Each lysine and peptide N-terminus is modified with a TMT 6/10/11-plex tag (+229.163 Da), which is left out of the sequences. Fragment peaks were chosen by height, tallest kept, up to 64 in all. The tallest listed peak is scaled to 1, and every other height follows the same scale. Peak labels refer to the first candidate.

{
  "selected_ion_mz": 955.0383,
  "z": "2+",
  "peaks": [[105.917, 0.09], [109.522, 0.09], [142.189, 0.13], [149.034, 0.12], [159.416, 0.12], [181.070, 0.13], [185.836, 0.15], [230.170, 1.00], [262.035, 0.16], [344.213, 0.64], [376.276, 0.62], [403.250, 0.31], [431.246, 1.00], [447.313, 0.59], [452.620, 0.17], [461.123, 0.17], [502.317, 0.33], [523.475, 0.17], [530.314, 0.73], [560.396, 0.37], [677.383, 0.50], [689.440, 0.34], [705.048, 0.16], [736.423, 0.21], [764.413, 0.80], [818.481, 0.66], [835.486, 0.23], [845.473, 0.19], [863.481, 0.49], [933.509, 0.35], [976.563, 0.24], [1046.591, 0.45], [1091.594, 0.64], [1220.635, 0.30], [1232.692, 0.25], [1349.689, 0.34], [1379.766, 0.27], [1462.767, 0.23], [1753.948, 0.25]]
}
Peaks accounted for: whole tag = 230.170; b1 = 344.213; y1 = 376.276; a2 = 403.250; b2 = 431.246; y2 = 447.313; a3 = 502.317; b3 = 530.314; y3 = 560.396; b4 = 677.383; y4 = 689.440; a5 = 736.423; b5 = 764.413; y5 = 818.481; a6 = 835.486; b6-H2O = 845.473; b6 = 863.481; y6 = 933.509; b7 = 976.563; y7 = 1046.591; b8 = 1091.594; b9 = 1220.635; y9 = 1232.692; b10 = 1349.689; y10 = 1379.766; b11 = 1462.767
Leading candidate: NSVFSVLDEEIAK
Reliability: 99%
Runners-up: none found
Monoisotopic mass: 1908.0610 Da; Backbone bonds with an ion: 12 of 12; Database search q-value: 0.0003

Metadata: The sample comes from Canis lupus familiaris. Sample details: strain: MDCK-II. The peptides come from proteins digested with trypsin. MS/MS acquired on Orbitrap Fusion Lumos.